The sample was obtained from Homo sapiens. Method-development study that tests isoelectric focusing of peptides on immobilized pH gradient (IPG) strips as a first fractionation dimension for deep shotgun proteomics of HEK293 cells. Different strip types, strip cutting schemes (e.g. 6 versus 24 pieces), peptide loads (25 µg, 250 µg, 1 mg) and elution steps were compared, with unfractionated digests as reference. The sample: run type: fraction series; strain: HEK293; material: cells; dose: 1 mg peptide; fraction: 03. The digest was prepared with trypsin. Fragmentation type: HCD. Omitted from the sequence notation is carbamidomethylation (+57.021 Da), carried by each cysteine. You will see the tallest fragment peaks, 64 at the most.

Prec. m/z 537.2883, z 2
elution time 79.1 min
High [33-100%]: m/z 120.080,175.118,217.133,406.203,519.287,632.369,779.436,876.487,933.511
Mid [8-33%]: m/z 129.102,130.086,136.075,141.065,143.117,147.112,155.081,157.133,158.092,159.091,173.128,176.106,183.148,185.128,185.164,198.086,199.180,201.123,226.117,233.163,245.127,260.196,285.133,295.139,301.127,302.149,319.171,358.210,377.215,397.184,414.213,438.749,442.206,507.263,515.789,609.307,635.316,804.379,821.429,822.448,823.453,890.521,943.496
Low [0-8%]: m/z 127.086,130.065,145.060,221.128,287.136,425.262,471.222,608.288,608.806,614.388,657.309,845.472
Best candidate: (carb)-PGPFLLSGSR
Chance of being right: 99%
Also possible: none close
Modifications: carbamylation on the N-terminus | Molecular formula: C48H76N14O14 | Calculated monoisotopic mass: 1072.5665 Da | Mass error: -4.2 ppm | Matched intensity: 63% | Backbone bonds with an ion: 8 of 9 | From protein: Platelet-activating factor acetylhydrolase IB subunit beta (PAFAH1B1, P43034) | Neutral mass: 1072.562 Da
Interpreted peaks: 120.08 immonium F; 127.09 internal GP-CO; 141.07 b1+; 145.06 internal SG; 155.08 internal GP; 158.09 y1-NH3+; 173.13 internal LS-CO; 175.12 y1+; 198.09 b2+; 201.12 internal LS; 245.13 y2-NH3+; 295.14 b3+; 302.15 internal GPF; 319.17 y3+; 358.21 internal PFL; 406.20 y4+; 414.21 a4+; 438.75 y8++; 442.21 b4+; 519.29 y5+; 632.37 y6+; 779.44 y7+; 876.49 y8+; 933.51 y9+